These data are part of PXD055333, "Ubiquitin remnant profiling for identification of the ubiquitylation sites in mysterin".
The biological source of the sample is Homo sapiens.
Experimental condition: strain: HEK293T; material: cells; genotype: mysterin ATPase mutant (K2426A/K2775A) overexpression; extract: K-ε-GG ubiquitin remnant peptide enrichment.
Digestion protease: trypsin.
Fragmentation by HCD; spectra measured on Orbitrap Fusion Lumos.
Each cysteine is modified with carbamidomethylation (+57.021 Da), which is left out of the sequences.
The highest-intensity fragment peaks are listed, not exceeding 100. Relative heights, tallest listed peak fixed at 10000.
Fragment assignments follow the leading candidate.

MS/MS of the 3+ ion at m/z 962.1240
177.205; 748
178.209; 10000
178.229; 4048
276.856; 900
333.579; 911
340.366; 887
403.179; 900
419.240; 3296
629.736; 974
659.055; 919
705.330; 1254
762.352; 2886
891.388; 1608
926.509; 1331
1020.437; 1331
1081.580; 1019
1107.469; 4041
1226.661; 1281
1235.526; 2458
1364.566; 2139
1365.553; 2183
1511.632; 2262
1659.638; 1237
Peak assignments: 1107.469 is y10, 419.240 is y3, 762.352 is y7, 1235.526 is y11, 1511.632 is y13, 1364.566 is y12, 891.388 is y8, 926.509 is b7, 1020.437 is y9, 1226.661 is b10, 705.330 is y6, 1081.580 is b9-NH3
Candidate: SLK(gg)CPLLTAQFFEQSEEGGNDPFR 0.90
Molecular formula: C126H190N34O42S
Monoisotopic mass: 2883.3498 Da
Precursor mass error: +0.1 ppm
Protein match: Glomulin (GLMN, Q92990)
Residues the ladder does not order: S1-L7, T8-Q10, G19-D21, P22-R24